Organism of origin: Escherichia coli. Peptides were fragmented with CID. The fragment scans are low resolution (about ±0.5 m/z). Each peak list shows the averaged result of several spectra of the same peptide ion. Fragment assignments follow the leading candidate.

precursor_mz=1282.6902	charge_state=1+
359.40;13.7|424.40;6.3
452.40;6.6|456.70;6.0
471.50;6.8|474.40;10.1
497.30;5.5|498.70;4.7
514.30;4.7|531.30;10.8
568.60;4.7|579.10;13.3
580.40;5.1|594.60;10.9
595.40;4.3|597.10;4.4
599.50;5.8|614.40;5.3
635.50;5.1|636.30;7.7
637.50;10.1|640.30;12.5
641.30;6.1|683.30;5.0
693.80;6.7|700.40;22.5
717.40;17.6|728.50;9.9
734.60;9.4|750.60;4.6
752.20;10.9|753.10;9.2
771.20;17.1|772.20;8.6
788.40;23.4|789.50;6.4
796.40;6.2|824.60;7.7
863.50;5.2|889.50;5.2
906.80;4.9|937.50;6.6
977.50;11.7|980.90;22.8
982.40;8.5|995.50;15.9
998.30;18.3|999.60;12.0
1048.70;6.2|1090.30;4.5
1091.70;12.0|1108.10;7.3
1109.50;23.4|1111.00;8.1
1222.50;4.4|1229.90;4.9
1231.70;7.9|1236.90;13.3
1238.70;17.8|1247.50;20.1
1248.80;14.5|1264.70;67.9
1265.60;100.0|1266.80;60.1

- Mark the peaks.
  359.40 -> y_3, 474.40 -> y_4, 531.30 -> y_5, 717.40 -> y_6, 734.60 -> b_7-H2O, 788.40 -> y_7, 789.50 -> y_7 13C, 977.50 -> b_10-H2O, 995.50 -> b_10, 1264.70 -> prec-H2O, 1265.60 -> prec-NH3

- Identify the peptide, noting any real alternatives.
  1. GVQPIAWGDALR (0.99)